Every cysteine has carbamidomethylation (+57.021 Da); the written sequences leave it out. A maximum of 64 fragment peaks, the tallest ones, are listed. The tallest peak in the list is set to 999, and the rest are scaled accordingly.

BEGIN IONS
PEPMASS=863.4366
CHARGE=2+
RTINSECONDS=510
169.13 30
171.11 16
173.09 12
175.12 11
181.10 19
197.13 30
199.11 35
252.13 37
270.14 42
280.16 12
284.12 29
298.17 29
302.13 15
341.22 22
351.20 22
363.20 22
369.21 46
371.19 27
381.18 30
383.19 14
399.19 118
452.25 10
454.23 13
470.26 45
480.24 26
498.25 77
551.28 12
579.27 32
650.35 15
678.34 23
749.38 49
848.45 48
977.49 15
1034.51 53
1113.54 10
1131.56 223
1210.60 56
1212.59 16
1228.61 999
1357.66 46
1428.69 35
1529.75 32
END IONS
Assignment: VPTAEPPGEVAVSESTR
Match confidence: secure, 99%
Mass error: +0.3 ppm; Matched intensity: 97%; Residues the ladder does not order: V1-P2, S13-E14, S15-T16
Assigned peaks: y12 1228.61, y11 1131.56, int(PTAE) 399.19, b5 498.25, y12-H2O 1210.60, y10 1034.51, b8 749.38, y8 848.45, y13 1357.66, b4 369.21, a5 470.26, int(PTA) 270.14, int(PPG) 252.13, y14 1428.69, int(PT) 199.11, y5 579.27, y15 1529.75, int(EPPG) 381.18, a2 169.13, b2 197.13, int(PGE) 284.12, b3 298.17, b5-H2O 480.24, y6 678.34, b4-H2O 351.20, a4 341.22, y3 363.20, int(PT-H2O) 181.10, int(VA) 171.11, int(TAE) 302.13, b10 977.49, int(PGEV) 383.19, int(PGEVA) 454.23, int(PPGEVA) 551.28, b3-H2O 280.16, int(TA) 173.09, y1 175.12, y11-H2O 1113.54

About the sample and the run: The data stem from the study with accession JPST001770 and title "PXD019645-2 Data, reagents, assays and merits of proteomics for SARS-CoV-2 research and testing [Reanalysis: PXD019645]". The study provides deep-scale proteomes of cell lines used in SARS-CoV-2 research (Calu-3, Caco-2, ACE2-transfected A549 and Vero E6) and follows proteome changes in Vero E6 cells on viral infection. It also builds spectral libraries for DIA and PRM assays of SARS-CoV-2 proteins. Digestion protease: trypsin. Mass spectrometer used: Orbitrap Fusion Lumos.